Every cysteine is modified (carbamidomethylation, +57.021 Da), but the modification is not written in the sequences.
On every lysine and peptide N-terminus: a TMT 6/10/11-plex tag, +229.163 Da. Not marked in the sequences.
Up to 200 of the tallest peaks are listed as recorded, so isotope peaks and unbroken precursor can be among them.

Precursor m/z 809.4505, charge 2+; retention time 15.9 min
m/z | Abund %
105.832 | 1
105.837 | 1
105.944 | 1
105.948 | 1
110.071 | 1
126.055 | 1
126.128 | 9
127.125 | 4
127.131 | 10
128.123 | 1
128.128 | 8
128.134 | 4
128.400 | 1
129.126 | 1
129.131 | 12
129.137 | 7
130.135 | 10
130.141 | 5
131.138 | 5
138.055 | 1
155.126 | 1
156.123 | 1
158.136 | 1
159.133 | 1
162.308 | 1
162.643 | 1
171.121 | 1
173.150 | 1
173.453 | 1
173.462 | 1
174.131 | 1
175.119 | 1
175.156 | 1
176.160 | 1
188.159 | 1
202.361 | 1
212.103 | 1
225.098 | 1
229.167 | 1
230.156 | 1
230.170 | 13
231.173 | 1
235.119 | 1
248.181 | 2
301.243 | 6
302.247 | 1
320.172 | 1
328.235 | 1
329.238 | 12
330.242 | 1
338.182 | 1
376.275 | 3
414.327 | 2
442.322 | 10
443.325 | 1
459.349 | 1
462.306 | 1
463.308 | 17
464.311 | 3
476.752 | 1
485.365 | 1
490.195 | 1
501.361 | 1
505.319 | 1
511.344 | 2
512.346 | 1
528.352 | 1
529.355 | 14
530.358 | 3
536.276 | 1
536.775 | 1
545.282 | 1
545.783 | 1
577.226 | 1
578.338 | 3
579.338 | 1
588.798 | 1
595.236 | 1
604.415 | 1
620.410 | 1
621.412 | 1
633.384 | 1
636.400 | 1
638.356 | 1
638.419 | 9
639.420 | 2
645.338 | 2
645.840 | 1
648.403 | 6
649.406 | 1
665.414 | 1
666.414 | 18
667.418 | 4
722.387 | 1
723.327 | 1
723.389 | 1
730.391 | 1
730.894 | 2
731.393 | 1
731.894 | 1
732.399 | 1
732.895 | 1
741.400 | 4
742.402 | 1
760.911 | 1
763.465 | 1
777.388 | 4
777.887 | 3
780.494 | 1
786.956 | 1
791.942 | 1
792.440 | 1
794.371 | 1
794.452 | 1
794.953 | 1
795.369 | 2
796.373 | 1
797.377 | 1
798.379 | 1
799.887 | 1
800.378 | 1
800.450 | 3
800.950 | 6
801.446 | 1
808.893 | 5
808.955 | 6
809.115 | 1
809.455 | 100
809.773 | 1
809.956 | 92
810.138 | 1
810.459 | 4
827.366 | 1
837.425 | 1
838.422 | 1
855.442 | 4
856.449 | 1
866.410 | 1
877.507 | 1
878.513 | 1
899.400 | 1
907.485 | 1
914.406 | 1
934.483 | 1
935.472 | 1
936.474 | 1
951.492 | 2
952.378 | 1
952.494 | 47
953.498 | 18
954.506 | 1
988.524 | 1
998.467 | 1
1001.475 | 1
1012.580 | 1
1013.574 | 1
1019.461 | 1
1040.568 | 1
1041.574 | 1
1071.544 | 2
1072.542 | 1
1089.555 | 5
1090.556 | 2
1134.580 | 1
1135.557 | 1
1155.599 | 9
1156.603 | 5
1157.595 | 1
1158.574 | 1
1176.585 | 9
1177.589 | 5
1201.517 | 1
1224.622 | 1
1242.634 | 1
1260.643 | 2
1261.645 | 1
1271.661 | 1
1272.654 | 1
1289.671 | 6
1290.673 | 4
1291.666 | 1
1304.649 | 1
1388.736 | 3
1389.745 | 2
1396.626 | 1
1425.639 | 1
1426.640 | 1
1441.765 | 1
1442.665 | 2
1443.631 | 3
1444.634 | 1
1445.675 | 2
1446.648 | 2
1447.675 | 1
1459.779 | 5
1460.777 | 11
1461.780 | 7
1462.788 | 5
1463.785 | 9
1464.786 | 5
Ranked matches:
* VISHPNYDSK, secure
Modified residues: only the fixed ones
Chemical formula: C67[13C]8H118N16[15N]2O21
Monoisotopic mass: 1616.8928 Da
Cleavages seen: 9 of 9
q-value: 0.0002
Protein: Transmembrane protease serine 2 (TMPRSS2, O15393)
Precursor neutral mass: 1616.886 Da
Order not fixed by the main ion series: none
What each peak is: y(1) at 376.275; y(2) at 463.308; y(3) at 578.338; y(4) at 741.400; y(5) at 855.442; y(6) at 952.494; y(6)++ at 476.752; y(7) at 1089.555; y(7)++ at 545.282; y(8) at 1176.585; y(8)++ at 588.798; y(9) at 1289.671; y(9)++ at 645.338; b(1) at 329.238; b(2) at 442.322; b(3) at 529.355; b(4) at 666.414; b(5) at 763.465; b(6) at 877.507; b(7) at 1040.568; b(8) at 1155.599; b(9) at 1242.634; y(4)-H2O at 723.389; y(5)-H2O at 837.425; y(5)-NH3 at 838.422; y(6)-H2O at 934.483; y(6)-NH3 at 935.472; y(7)-H2O at 1071.544; y(7)-H2O++ at 536.276; y(8)-H2O at 1158.574; y(9)-H2O at 1271.661; y(9)-NH3 at 1272.654; b(3)-H2O at 511.344; b(4)-H2O at 648.403; b(9)-H2O at 1224.622; a(1) at 301.243; a(2) at 414.327; a(3) at 501.361; a(4) at 638.419; a(7) at 1012.580; parent-H2O++ at 800.450; parent++ at 809.455; internal PN at 212.103; internal SH at 225.098; internal HP at 235.119; internal ISH-H2O at 320.172; internal ISH at 338.182; internal PNYD at 490.195; internal PNYDS at 577.226; H immonium at 110.071; intact tag at 230.170; reporter ion at 126.128; reporter ion at 127.125; reporter ion at 127.131; reporter ion at 128.123; reporter ion at 128.128; reporter ion at 128.134; reporter ion at 129.126; reporter ion at 129.131; reporter ion at 129.137; reporter ion at 130.135; reporter ion at 130.141; reporter ion at 131.138; intact tag iso1 at 231.173; a(1) iso1 at 302.247; b(1) iso1 at 330.242; b(2) iso1 at 443.325; y(2) iso1 at 464.311; b(3)-H2O iso1 at 512.346; b(3) iso1 at 530.358; y(7)-H2O++ iso1 at 536.775; y(7)++ iso1 at 545.783; y(3) iso1 at 579.338; a(4) iso1 at 639.420; y(9)++ iso1 at 645.840; b(4)-H2O iso1 at 649.406; b(4) iso1 at 667.418; y(4) iso1 at 742.402; parent-H2O++ iso1 at 800.950; parent-H2O++ iso2 at 801.446; parent++ iso1 at 809.956; parent++ iso2 at 810.459; y(5) iso1 at 856.449; b(6) iso1 at 878.513; y(6)-NH3 iso1 at 936.474; y(6) iso1 at 953.498; y(6) iso2 at 954.506; b(7) iso1 at 1041.574; y(7)-H2O iso1 at 1072.542; y(7) iso1 at 1090.556; b(8) iso1 at 1156.603; y(8) iso1 at 1177.589; y(9) iso1 at 1290.673; y(9) iso2 at 1291.666

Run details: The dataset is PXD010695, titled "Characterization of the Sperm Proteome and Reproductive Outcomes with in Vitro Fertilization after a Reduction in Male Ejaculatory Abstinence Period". Species of origin: Homo sapiens. The sample: material: sperm from semen; clinical group: normal. Protease used: trypsin. Acquisition: HCD on Orbitrap Fusion.